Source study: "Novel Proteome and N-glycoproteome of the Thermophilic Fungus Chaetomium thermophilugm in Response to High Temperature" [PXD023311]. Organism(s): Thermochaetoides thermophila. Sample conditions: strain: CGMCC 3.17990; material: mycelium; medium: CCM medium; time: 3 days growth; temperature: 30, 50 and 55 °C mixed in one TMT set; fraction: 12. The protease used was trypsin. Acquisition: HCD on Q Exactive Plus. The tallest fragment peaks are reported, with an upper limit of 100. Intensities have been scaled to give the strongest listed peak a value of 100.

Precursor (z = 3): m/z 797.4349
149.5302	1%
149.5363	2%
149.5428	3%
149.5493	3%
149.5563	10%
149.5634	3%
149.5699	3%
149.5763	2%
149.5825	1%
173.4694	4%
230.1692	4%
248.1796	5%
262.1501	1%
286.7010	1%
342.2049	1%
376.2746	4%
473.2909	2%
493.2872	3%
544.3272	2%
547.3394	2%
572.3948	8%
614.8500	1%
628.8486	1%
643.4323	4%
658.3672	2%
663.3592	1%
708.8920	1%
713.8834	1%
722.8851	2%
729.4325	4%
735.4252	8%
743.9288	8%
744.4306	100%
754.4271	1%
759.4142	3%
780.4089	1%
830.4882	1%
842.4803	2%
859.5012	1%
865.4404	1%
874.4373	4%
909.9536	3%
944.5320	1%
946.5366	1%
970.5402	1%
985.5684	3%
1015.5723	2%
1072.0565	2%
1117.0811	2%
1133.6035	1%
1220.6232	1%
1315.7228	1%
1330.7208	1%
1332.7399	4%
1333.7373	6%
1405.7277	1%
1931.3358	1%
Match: TK[TMT6plex]SPSSPAPSSSTSTDAPVK[TMT6plex]
Reliability: 50%
Neutral mass: 2389.283 Da
Fragment annotation:
- y3, 572.3948
- cleaved tag, 230.1692
- b16++, 874.4373
- y4, 643.4323
- y1, 376.2746
- b8++, 493.2872
- b8, 985.5684
- b17++, 909.9536
- y6-NH3, 842.4803
- b13++, 722.8851
- y12, 1405.7277
- y7, 946.5366
- b12-H2O++, 663.3592
- b13-H2O++, 713.8834
- b11++, 628.8486
- y6, 859.5012
- b16-H2O++, 865.4404
- y3++, 286.7010